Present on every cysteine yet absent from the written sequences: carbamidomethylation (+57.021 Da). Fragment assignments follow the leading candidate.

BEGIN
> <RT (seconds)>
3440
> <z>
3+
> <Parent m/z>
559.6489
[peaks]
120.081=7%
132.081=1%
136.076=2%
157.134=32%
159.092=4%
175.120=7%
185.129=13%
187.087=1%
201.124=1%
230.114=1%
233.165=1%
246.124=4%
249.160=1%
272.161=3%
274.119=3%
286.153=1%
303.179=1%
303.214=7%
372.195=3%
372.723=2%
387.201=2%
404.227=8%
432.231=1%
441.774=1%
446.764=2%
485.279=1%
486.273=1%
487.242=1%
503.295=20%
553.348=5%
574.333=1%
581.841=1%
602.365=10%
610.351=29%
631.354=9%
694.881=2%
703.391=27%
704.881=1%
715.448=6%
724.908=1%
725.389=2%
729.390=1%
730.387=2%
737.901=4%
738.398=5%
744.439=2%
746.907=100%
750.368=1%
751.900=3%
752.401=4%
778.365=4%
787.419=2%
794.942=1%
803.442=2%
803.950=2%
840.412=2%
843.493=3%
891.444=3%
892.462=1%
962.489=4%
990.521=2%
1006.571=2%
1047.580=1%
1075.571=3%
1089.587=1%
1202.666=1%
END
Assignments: y1 (175.120), y2 (303.179), y3 (404.227), y4 (503.295), y5 (602.365), y6 (715.448), y8 (1006.571), y9^2+ (581.841), y10^2+ (610.351), y11^2+ (703.391), y12^2+ (746.907), y13^2+ (803.442), b2 (185.129), b3 (272.161), b8 (962.489), b9 (1075.571), y2-NH3 (286.153), y3-NH3 (387.201), y4-H2O (485.279), y4-NH3 (486.273), y10-NH3 (1202.666), y11-NH3^2+ (694.881), y12-H2O^2+ (737.901), y12-NH3^2+ (738.398), y13-NH3^2+ (794.942), a2 (157.134), a9 (1047.580), LS internal (201.124), TQ internal (230.114), SW-CO internal (246.124), SW internal (274.119), SWGR internal (487.242), immonium Y (136.076), immonium W (159.092), y13^2+ iso1 (803.950)
Proposed sequence: ALSWGRYQLVVTQR
P(correct): 99%
Also possible: none
Calculated monoisotopic mass: 1675.9158 Da | Error: +5.4 ppm | Cleavages seen: 12 of 13 | From protein: Amine oxidase [copper-containing] 2 (AOC2, O75106) | Precursor neutral mass: 1675.925 Da | Residues the ladder does not order: Y7-Q8

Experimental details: Organism(s): Homo sapiens. Proteins were subjected to digestion with trypsin. Fragment ions were generated by HCD.